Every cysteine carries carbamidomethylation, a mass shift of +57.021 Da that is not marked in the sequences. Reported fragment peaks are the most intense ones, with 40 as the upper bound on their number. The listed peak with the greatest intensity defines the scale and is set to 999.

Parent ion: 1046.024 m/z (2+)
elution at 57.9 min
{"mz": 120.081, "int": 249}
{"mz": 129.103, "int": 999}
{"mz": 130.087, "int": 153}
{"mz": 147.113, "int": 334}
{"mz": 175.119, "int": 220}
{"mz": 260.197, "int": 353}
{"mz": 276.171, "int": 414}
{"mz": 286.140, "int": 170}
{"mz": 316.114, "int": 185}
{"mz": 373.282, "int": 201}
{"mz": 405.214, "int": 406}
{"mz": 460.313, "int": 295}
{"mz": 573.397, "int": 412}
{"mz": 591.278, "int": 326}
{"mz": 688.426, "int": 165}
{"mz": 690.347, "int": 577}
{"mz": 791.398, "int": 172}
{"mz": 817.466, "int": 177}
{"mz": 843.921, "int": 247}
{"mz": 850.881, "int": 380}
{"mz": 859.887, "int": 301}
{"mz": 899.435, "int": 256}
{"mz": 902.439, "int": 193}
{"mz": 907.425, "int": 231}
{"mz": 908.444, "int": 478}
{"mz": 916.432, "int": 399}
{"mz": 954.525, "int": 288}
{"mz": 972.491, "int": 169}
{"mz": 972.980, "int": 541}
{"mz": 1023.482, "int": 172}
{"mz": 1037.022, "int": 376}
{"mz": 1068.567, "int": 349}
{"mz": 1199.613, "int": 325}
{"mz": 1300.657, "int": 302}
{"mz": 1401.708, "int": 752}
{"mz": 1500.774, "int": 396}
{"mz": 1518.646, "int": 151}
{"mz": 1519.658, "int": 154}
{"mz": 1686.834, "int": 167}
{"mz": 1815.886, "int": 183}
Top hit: FKEGEVTTMNHEDLSLLK
Estimated confidence: 0.99
Modified residues: none | Chemical formula: C91H147N23O31S | Calculated monoisotopic mass: 2090.0354 Da | Backbone bonds with an ion: 16 of 17 | Protein match: ATP-dependent RNA helicase SUPV3L1, mitochondrial (SUPV3L1, Q8IYB8) | Position in protein: 478-495 | Species: Homo sapiens
Assigned peaks: 120.081 = imm(F); 129.103 = y1-18; 130.087 = y1-17; 147.113 = y1; 260.197 = y2; 276.171 = b2; 286.140 = internal-GEV; 316.114 = internal-EGE; 373.282 = y3; 405.214 = b3; 460.313 = y4; 573.397 = y5; 591.278 = b5; 688.426 = y6; 690.347 = b6; 791.398 = b7; 817.466 = y7; 843.921 = y15^2+; 850.881 = b15-18^2+; 859.887 = b15^2+; 899.435 = y16-18^2+; 907.425 = b16-18^2+; 908.444 = y16^2+; 916.432 = b16^2+; 954.525 = y8; 972.491 = y17^2+; 972.980 = b17^2+; 1023.482 = b9; 1037.022 = parent-18^2+; 1068.567 = y9; 1199.613 = y10; 1300.657 = y11; 1401.708 = y12; 1500.774 = y13; 1518.646 = b13; 1519.658 = b13 M+1; 1686.834 = y15; 1815.886 = y16

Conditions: Organism: Homo sapiens. Protease: trypsin. Acquired with HCD fragmentation.